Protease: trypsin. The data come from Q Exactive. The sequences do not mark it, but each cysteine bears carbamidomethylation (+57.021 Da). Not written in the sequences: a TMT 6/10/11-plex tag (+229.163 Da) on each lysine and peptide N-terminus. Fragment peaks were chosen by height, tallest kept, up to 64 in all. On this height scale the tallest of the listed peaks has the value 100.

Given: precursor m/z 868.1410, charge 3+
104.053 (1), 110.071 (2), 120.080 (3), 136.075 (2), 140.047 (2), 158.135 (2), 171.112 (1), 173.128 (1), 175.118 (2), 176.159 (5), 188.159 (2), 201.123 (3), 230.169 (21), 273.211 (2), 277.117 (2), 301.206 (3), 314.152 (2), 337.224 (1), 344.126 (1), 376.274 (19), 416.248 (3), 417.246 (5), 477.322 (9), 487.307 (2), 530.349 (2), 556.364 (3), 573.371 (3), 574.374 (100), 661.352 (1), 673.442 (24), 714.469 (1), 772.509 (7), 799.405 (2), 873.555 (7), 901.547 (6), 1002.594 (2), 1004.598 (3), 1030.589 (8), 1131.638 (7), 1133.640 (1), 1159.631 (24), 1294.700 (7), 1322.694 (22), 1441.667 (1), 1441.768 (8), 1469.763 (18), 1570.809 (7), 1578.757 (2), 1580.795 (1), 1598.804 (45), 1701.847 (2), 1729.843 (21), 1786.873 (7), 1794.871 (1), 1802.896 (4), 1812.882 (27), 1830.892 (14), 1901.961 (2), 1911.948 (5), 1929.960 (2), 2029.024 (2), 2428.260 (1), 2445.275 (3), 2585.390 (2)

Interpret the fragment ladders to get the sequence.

For the precursor at m/z 868.1410 in charge state 3+, the neutral mass is 2601.401 Da.

y series, reading in from the C-terminus, initial value water plus a proton (19.018):
y1 376.274: +357.256 = K(+229.16)
y2 477.322: +101.048 = T
y3 574.374: +97.052 = P
y4 673.442: +99.068 = V
y6 873.555: +200.113 = a gap that may be L/I + S, or T + V (this step gives no order)
y7 1004.598: +131.043 = M
y8 1133.640: +129.042 = E
y 1701.847: +568.207 = an open gap
Final y -> MH+: 900.56 = an open gap

For the b series, read from the N-terminus and start from a proton (1.007):
b1 301.206: +300.199 = A with the terminal +229.16
b3 772.509: +471.303 = a gap that may be K(+229.16) + N (this step gives no order)
b4 901.547: +129.038 = E
b5 1030.589: +129.042 = E
b6 1159.631: +129.042 = E
b7 1322.694: +163.063 = Y
b8 1469.763: +147.069 = F
b9 1598.804: +129.041 = E
b10 1729.843: +131.039 = M
b11 1830.892: +101.049 = T
b12 1929.960: +99.068 = V
b13 2029.024: +99.064 = V
What remains between the final b ion and the whole peptide (MH+, less water)? 555.37 = an open gap

Putting the steps together: A<gap 471.303>EEEYFEMTVVPTK. This is not a full sequence.

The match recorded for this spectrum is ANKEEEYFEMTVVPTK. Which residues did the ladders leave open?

Gap 471.303 -> NK[TMT6plex] (471.301)
Total: 2601.397 Da calculated, 2601.401 Da from the precursor.

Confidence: confident, 99%
Labelled peaks: y1 (376.274); y2 (477.322); y3 (574.374); y4 (673.442); y4++ (337.224); y6 (873.555); y7 (1004.598); y8 (1133.640); y12 (1701.847); b1 (301.206); b3 (772.509); b4 (901.547); b5 (1030.589); b6 (1159.631); b7 (1322.694); b8 (1469.763); b9 (1598.804); b10 (1729.843); b11 (1830.892); b12 (1929.960); b13 (2029.024); y3-H2O (556.364); b9-H2O (1580.795); b11-H2O (1812.882); b12-H2O (1911.948); a1 (273.211); a5 (1002.594); a6 (1131.638); a7 (1294.700); a8 (1441.768); a9 (1570.809); a11 (1802.896); a12 (1901.961); int(TV-CO) (173.128); int(TV) (201.123); int(FE) (277.117); int(KE) (487.307); imm. M (104.053); imm. F (120.080); imm. Y (136.075); tag ion (230.169)